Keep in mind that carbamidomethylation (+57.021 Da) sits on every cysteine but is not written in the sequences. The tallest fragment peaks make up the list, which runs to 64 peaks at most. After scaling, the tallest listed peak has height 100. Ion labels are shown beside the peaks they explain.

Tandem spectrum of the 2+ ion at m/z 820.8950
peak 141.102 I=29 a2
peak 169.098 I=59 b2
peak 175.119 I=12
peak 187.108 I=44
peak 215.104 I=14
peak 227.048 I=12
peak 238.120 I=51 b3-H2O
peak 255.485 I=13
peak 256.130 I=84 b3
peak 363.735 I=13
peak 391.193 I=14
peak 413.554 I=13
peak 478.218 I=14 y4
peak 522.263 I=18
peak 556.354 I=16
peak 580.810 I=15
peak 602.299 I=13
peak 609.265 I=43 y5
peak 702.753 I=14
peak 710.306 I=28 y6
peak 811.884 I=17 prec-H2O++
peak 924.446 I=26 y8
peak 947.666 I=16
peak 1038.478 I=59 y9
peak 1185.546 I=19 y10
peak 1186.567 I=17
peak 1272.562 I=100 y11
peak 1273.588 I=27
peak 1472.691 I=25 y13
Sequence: PASISFNTLTMESDK (confidence 0.99)
PTMs: none | Elemental formula: C70H113N17O26S | Matched intensity: 67% | Cleavages seen: 9 of 14 | Measured neutral mass: 1639.775 Da | Specificity: one end was not made by the enzyme

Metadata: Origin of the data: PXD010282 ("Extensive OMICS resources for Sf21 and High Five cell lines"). Species in the dataset: Spodoptera frugiperda and Trichoplusia ni. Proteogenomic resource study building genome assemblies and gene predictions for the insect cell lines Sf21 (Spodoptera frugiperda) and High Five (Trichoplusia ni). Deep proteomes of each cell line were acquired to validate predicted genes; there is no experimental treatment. Recorded for this sample: strain: High Five; material: cells; extract: tryptic peptides, high pH reversed-phase prefractionated; method: MaxQuant Andromeda peak list, HCD FTMS. Enzyme: trypsin. Peaks come from MaxQuant's processed lists, in which most multiply charged fragments are given as 1+.